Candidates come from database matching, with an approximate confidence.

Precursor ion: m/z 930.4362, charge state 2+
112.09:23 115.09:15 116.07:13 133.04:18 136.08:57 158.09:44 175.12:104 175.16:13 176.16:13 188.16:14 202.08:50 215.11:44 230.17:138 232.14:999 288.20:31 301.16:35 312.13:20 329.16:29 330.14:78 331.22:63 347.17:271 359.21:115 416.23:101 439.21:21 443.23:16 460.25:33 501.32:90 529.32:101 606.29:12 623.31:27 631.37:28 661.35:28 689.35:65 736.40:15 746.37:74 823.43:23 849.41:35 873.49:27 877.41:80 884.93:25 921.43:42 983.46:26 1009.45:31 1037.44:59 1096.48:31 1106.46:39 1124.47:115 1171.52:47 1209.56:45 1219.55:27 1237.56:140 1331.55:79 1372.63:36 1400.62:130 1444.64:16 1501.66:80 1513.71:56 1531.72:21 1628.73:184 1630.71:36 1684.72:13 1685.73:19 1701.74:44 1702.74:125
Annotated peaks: 175.12 (y1 +R); 232.14 (y2 +G); 347.17 (y3 +N(+0.98)); 460.25 (y4 +I); 623.31 (y5 +Y); 736.40 (y6 +L); 823.43 (y7 +S); 983.46 (y8 +C(+57.02)); 1171.52 (y10 +GM); 1331.55 (y11 +C(+57.02)); 1444.64 (y12 +I); 1501.66 (y13 +G); 359.21 (b1 +(+229.16)-E); 416.23 (b2 +G); 529.32 (b3 +I); 689.35 (b4 +C(+57.02)); 746.37 (b5 +G); 877.41 (b6 +M); 1037.44 (b7 +C(+57.02)); 1124.47 (b8 +S); 1237.56 (b9 +L); 1400.62 (b10 +Y); 1513.71 (b11 +I); 1628.73 (b12 +N(+0.98)); 158.09 (y1-NH3); 215.11 (y2-NH3); 329.16 (y3-H2O); 330.14 (y3-NH3); 443.23 (y4-NH3); 606.29 (y5-NH3); 1106.46 (b8-H2O); 1219.55 (b9-H2O); 331.22 (a1); 501.32 (a3); 661.35 (a4); 849.41 (a6); 1009.45 (a7); 1096.48 (a8); 1209.56 (a9); 1372.63 (a10); 921.43 (parent-H2O++); 112.09 (immonium R-NH3); 133.04 (immonium C(cam)); 136.08 (immonium Y); 230.17 (intact tag)
Interpretation: (+229.16)-EGIC(+57.02)GMC(+57.02)SLYIN(+0.98)GR, confident, 99%
PTMs: a TMT 6/10/11-plex tag on the N-terminus, carbamidomethylation on C4, carbamidomethylation on C7 and deamidation on N12
Explained intensity: 87%

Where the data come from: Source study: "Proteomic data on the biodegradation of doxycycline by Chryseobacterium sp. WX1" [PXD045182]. Organism(s): Chryseobacterium sp. P567. Recorded for this sample: strain: WX1; material: cells; time: 24 h; medium: doxycycline degradation medium. Enzymatic digestion was performed using trypsin. Mass spectrometer: Orbitrap Exploris 480. Fragmentation method: HCD.